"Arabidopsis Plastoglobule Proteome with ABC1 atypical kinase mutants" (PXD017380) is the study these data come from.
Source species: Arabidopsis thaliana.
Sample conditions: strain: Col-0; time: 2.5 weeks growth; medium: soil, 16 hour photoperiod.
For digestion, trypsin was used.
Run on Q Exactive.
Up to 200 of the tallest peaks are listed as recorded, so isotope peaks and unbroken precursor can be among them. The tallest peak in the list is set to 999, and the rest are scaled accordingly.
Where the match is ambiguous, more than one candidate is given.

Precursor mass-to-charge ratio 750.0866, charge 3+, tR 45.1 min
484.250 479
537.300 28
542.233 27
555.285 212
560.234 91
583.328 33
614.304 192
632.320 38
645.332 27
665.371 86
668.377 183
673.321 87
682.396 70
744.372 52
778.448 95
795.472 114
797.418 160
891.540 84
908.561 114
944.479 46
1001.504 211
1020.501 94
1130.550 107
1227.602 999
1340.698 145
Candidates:
* GALNVGAVLILPEGFELAPPDR, 0.99
Modifications: none | Theoretical neutral mass: 2247.2263 Da | Cleavages seen: 12 of 21 | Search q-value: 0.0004 | Precursor neutral mass: 2247.238 Da
Labelled peaks: 484.250 (y4), 555.285 (y5), 560.234 (int PEGFE), 583.328 (b7), 614.304 (y11++), 665.371 (b8-NH3), 668.377 (y6), 673.321 (int PEGFEL), 682.396 (b8), 778.448 (b9-NH3), 795.472 (b9), 797.418 (y7), 891.540 (b10-NH3), 908.561 (b10), 944.479 (y8), 1001.504 (y9), 1130.550 (y10), 1227.602 (y11), 1340.698 (y12)